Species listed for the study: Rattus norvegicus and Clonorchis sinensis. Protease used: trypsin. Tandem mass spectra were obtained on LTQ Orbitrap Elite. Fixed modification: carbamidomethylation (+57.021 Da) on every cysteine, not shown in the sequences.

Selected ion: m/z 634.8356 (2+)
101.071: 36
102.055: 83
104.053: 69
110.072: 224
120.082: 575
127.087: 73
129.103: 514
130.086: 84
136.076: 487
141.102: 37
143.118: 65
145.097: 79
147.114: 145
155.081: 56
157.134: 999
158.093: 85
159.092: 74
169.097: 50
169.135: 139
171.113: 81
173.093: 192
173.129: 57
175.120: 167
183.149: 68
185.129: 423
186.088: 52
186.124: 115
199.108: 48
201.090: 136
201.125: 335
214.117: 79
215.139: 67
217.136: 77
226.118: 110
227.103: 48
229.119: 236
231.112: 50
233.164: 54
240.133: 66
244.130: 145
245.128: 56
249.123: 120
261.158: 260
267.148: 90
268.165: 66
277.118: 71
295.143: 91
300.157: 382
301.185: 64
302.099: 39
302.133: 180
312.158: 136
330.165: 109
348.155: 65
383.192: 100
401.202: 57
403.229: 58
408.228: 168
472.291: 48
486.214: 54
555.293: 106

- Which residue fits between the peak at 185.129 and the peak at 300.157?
  The interval measures 115.028 and matches aspartate (D), residue mass 115.027.

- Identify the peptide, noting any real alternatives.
  ALDLTAEFFNK
Estimated confidence: confident, 99%

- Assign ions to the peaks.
    102.06 imm E
  120.08 imm F
  129.10 y1-18
  130.09 y1-17
  147.11 y1
  157.13 a2
  185.13 b2
  244.13 y2-17
  261.16 y2
  300.16 b3
  348.16 internal-AEF
  401.20 internal-DLTA
  408.23 y3
  555.29 y4